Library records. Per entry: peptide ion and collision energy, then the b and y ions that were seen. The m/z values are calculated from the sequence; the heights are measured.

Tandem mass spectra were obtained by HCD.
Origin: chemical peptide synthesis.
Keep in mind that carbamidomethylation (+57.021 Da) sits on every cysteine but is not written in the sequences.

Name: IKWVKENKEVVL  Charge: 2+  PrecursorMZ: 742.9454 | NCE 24
231.170	76	y2
242.186	117	b2
330.239	14	y3
428.266	61	b3
513.808	12	b8++
527.334	40	b4
578.330	66	b9++
587.376	12	y5
622.356	133	y10++
627.864	518	b10++
655.429	24	b5
677.398	999	b11++
686.403	97	y11++
701.419	20	y6
784.472	14	b6
830.462	35	y7
898.515	15	b7
958.557	70	y8
1026.609	26	b8
1057.625	55	y9
1155.652	30	b9
1243.704	104	y10
1254.720	60	b10

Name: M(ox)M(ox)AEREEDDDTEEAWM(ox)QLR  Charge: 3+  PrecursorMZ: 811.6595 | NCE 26
175.119	336	y1
288.203	125	y2
295.078	146	b2
366.115	80	b3
375.192	203	y5++
410.710	75	y6++
416.262	262	y3
455.176	105	b7++
512.689	139	b8++
563.297	655	y4
570.203	165	b9++
627.716	791	b10++
678.240	628	b11++
742.761	317	b12++
749.376	999	y5
807.283	562	b13++
820.413	918	y6
842.801	229	b14++
909.344	96	b7
949.456	618	y7
1009.358	106	b16++
1069.950	139	y17++
1078.499	312	y8
1179.546	98	y9
1254.425	227	b10
1355.473	137	b11
1409.600	89	y11
1484.515	141	b12
1613.558	84	b13
1684.595	89	b14

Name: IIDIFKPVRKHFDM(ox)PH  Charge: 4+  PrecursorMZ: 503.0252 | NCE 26
156.077	32	y1
227.175	73	b2
253.130	18	y2
331.634	3	y5++
342.202	31	b3
400.163	17	y6++
400.165	17	y3
427.217	17	y10+++
455.286	6	b4
469.915	16	y11+++
515.192	4	y4
518.938	47	y12+++
537.312	3	b13+++
556.633	75	y13+++
591.795	3	y9++
594.975	999	y14+++
618.675	3	b15+++
632.670	475	y15+++
640.322	142	y10++
662.260	4	y5
704.369	26	y11++
777.904	42	y12++
834.446	3	y13++

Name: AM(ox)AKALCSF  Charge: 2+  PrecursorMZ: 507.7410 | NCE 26
166.086	686	y1
219.080	258	b2
253.118	999	y2
290.117	122	b3
301.670	17	b6++
381.685	246	b7++
413.149	275	y3
418.212	58	b4
425.202	201	b8++
472.222	101	y8++
489.249	83	b5
526.233	30	y4
597.270	25	y5
602.333	392	b6
725.365	157	y6
762.364	710	b7
796.402	898	y7
849.396	464	b8
943.438	33	y8

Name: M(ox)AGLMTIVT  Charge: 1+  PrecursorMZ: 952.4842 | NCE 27
219.080	315	b2
219.134	50	y2
276.101	346	b3
389.185	999	b4
433.266	18	y4
520.226	626	b5
564.306	47	y5
621.273	645	b6
734.358	554	b7
833.426	356	b8

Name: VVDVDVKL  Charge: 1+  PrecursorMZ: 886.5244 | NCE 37
199.144	423	b2
260.197	461	y2
314.171	999	b3
359.265	66	y3
413.239	65	b4
528.266	183	b5

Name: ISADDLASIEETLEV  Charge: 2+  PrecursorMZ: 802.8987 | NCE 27
118.086	233	y1
201.123	368	b2
247.129	999	y2
502.214	513	b5
615.298	728	b6
719.346	367	y6
773.368	486	b8
886.452	762	b9
1015.494	497	b10
1144.537	306	b11
1245.584	460	b12

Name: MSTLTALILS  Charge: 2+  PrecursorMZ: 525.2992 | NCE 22
106.050	459	y1
219.134	775	y2
718.380	524	b7
831.464	999	b8

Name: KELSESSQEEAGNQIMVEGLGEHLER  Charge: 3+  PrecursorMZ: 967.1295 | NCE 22
175.119	182	y1
258.145	113	b2
304.162	138	y2
371.229	225	b3
417.246	119	y3
455.741	248	y8++
520.262	153	y9++
554.305	313	y4
569.796	152	y10++
587.304	199	b5
635.316	311	y11++
683.347	210	y5
691.858	216	y12++
695.310	160	b13++
740.369	836	y6
759.339	966	b14++
815.881	607	b15++
841.420	130	y15++
876.939	160	y16++
881.402	278	b16++
889.426	151	b8
910.474	789	y8
930.936	177	b17++
941.460	148	y17++
1018.469	127	b9
1023.968	168	b19++
1039.517	999	y9
1138.585	732	y10
1147.511	166	b10
1269.626	776	y11
1382.710	194	y12

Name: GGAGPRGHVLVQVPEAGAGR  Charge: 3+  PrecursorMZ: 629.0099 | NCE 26
175.119	4	y1
186.087	3	b3
329.169	240	y7++
345.675	46	b8++
360.199	22	y4
378.704	25	y8++
395.209	177	b9++
431.236	53	y5
442.733	16	y9++
451.751	334	b10++
492.267	14	y10++
501.286	285	b11++
560.279	35	y6
565.315	782	b12++
614.849	529	b13++
657.331	999	y7
690.343	63	b8
756.400	160	y8
789.411	61	b9
884.458	189	y9
902.495	66	b10
983.527	81	y10
1001.564	69	b11
1096.611	19	y11
1129.623	26	b12
1228.691	65	b13